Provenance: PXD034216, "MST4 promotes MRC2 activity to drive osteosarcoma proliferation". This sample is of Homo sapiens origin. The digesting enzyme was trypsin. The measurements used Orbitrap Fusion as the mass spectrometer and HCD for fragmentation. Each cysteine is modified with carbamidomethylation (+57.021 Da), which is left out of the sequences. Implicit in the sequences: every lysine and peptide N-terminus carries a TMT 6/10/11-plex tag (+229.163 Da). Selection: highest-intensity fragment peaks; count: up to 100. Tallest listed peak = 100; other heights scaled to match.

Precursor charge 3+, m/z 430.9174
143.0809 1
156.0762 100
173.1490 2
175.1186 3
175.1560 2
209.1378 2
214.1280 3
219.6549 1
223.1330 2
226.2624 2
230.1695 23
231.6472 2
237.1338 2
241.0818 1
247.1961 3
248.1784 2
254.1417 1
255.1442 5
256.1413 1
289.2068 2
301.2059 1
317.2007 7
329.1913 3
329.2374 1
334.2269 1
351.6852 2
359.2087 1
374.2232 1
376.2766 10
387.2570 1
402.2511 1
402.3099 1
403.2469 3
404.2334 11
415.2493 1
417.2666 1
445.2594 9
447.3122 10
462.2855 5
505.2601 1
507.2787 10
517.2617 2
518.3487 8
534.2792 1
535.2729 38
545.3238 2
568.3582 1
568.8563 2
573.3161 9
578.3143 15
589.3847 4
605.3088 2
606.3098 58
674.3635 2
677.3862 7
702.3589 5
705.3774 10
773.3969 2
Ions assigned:
- y1 +K, 376.2766
- y2 +A, 447.3122
- y3 +A, 518.3487
- y4 +A, 589.3847
- b1 +S, 317.2007
- b2 +Q, 445.2594
- b3 +Q, 573.3161
- b4 +E, 702.3589
- b5 +A, 773.3969
- a1, 289.2068
- a2, 417.2666
- a3, 545.3238
- a4, 674.3635
- whole tag, 230.1695
Potential peptides:
1. SQQEAAAK (prob. 99%)
Mods: only the fixed ones | Formula: C49[13C]8H97N13[15N]2O18 | Cleavages seen: 7 of 7 | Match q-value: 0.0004 | Source protein: Protein ERGIC-53 (LMAN1, P49257) | Order not shown by the fragments: none